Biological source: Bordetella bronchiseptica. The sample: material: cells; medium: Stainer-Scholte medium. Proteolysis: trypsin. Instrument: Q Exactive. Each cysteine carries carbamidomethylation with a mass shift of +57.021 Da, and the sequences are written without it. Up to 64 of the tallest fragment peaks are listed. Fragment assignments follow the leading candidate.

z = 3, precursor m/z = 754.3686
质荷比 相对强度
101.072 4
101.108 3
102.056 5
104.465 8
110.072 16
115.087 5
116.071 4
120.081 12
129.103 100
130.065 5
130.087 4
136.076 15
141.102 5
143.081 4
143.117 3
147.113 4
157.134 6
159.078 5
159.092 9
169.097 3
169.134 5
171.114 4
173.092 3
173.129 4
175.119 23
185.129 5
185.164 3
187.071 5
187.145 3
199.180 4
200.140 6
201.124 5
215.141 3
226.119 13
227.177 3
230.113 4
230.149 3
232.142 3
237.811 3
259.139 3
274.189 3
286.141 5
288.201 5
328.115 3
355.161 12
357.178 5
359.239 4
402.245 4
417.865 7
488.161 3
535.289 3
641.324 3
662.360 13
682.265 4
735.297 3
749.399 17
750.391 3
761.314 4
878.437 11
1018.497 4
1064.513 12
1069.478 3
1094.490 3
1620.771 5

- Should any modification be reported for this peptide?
  No modifications to list.

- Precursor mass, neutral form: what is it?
  2260.084 Da = 3 × (m/z − 1.00728).

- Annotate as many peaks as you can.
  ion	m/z
y1 +R	175.119
y2 +G	232.142
y4 +GL	402.245
y6 +PY	662.360
y7 +S	749.399
y8 +E	878.437
y9 +W	1064.513
y14	1620.771
b2 +SA	159.078
b6	641.324
b10	1069.478
internal PDD	328.115
internal PQE	355.161
internal PQEPDD	682.265
immonium Q	101.072
immonium K	101.108
immonium E	102.056
immonium Y	136.076
immonium W	159.092

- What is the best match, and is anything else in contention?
  SAKPQEPDDTKWESPYGLGR
Est. probability: 0.99

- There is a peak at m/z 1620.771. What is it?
  The ion y14 accounts for m/z 1620.771: the last 14 residues (PDDTKWESPYGLGR), charge 1+.